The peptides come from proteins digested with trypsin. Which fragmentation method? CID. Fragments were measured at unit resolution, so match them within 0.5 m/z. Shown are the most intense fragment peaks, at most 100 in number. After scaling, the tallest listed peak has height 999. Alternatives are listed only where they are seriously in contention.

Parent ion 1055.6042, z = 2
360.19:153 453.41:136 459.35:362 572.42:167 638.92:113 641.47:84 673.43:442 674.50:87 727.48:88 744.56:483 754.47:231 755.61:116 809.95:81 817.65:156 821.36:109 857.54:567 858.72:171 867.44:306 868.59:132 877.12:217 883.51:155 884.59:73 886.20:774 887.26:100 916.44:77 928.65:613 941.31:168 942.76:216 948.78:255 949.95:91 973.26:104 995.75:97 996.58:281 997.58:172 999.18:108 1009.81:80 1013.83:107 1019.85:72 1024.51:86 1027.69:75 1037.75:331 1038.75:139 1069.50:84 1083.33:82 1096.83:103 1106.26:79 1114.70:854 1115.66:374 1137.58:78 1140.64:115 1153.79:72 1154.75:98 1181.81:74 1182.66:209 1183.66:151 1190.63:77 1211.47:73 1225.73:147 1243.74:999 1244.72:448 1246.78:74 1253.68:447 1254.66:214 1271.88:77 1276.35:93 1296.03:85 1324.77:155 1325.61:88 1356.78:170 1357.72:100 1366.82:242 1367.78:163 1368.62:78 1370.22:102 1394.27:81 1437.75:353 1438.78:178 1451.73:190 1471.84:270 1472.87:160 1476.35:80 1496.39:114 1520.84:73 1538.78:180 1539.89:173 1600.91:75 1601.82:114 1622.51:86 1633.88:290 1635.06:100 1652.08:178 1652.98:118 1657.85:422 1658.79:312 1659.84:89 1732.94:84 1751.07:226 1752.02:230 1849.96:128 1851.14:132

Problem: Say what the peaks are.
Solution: 360.19 = y3; 459.35 = y4; 572.42 = y5; 673.43 = y6; 744.56 = y7; 857.54 = y8; 928.65 = y9; 1114.70 = y11; 1243.74 = y12; 1657.85 = y16; 886.20 = y17++; 942.76 = y18++; 999.18 = y19++; 453.41 = b4; 867.44 = b8; 996.58 = b9; 1182.66 = b11; 1253.68 = b12; 1366.82 = b13; 1437.75 = b14; 1538.78 = b15; 1652.08 = b16; 1751.07 = b17; 1849.96 = b18; 727.48 = y7-NH3; 1324.77 = y13-H2O; 1520.84 = b15-H2O; 1633.88 = b16-H2O; 1732.94 = b17-H2O; 1225.73 = y12-H2O or a12; 674.50 = y6 isotope; 858.72 = y8 isotope; 868.59 = b8 isotope; 997.58 = b9 isotope; 1115.66 = y11 isotope; 1183.66 = b11 isotope; 1244.72 = y12 isotope; 1254.66 = b12 isotope; 1325.61 = y13-H2O isotope; 1367.78 = b13 isotope; 1438.78 = b14 isotope; 1539.89 = b15 isotope; 1635.06 = b16-H2O isotope; 1652.98 = b16 isotope; 1658.79 = y16 isotope; 1752.02 = b17 isotope; 1851.14 = b18 isotope

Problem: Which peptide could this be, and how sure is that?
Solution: LLIIAEDVEGEALATLVVNK
Confidence: firm